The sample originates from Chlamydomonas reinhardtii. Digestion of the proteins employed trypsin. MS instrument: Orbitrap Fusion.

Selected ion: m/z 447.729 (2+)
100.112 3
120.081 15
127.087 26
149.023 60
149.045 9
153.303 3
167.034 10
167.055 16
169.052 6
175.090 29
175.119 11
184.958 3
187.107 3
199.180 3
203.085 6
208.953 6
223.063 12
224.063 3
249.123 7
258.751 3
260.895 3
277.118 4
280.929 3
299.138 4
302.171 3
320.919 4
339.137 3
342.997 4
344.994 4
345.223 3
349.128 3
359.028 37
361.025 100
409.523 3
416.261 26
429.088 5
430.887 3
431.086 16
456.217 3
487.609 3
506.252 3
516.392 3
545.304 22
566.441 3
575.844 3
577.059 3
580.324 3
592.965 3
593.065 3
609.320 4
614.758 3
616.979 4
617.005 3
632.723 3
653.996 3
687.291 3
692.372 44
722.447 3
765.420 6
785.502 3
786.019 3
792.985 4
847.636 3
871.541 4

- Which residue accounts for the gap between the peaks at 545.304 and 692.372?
  Subtraction gives 147.068, which matches the residue mass of phenylalanine (F) (147.068).

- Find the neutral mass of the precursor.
  893.443 Da, the result of (m/z minus 1.00728) times 2.

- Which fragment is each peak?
  692.372 is y6, 175.090 is a2, 416.261 is y4, 545.304 is y5, 120.081 is Imm-F, 175.119 is y1, 203.085 is b2, 345.223 is y3

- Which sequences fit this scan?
  1. AMFEAAVR [firm]

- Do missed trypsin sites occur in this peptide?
  Zero.

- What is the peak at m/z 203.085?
  The peak at m/z 203.085 is assigned to b2, which represents the first 2 residues (AM), charge 1+.

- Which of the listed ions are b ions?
  b2.